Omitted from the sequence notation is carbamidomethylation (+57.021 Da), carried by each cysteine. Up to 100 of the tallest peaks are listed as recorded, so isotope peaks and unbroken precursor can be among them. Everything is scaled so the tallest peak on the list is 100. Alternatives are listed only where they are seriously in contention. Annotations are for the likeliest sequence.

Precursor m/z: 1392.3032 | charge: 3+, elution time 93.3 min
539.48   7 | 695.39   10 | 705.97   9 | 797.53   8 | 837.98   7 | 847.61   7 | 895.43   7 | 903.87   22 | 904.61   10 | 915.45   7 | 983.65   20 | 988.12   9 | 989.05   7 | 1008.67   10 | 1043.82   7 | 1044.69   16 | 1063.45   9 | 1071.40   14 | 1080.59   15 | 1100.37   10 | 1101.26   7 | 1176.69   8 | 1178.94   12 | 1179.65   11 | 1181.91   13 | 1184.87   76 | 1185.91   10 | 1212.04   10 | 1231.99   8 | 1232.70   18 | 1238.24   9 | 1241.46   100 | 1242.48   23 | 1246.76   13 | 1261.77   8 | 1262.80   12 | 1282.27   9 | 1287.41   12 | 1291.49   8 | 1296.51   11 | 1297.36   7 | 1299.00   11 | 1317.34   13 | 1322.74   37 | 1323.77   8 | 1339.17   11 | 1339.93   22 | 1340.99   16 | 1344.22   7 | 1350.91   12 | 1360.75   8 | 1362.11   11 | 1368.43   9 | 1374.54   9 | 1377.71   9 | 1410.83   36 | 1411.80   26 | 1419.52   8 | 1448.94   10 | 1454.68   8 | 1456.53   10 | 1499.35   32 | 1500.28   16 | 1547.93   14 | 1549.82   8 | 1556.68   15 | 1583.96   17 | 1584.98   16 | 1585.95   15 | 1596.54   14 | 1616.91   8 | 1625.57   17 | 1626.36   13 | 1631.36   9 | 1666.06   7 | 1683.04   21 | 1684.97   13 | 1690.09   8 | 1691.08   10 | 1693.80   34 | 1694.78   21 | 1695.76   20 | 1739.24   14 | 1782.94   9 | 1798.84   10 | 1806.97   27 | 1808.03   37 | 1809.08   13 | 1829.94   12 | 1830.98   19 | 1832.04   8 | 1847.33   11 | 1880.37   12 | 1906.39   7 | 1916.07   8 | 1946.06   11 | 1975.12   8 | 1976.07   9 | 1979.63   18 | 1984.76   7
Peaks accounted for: -
Interpretation: unidentified

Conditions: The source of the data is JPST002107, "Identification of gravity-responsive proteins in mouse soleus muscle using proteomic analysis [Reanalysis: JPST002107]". Organism(s): Mus musculus. Proteomic study of mouse soleus muscle under altered gravity (spaceflight, hypergravity and hindlimb unloading) to find gravity-responsive proteins linked to muscle and bone loss. Muscles from male C57BL/6J mice were analysed against matched controls, and soluble and insoluble protein fractions appear to have been measured separately. Protease: trypsin. Fragment spectra were generated by CID and measured on LTQ Orbitrap Elite. Low-resolution MS/MS; allow 0.5 m/z on fragment masses.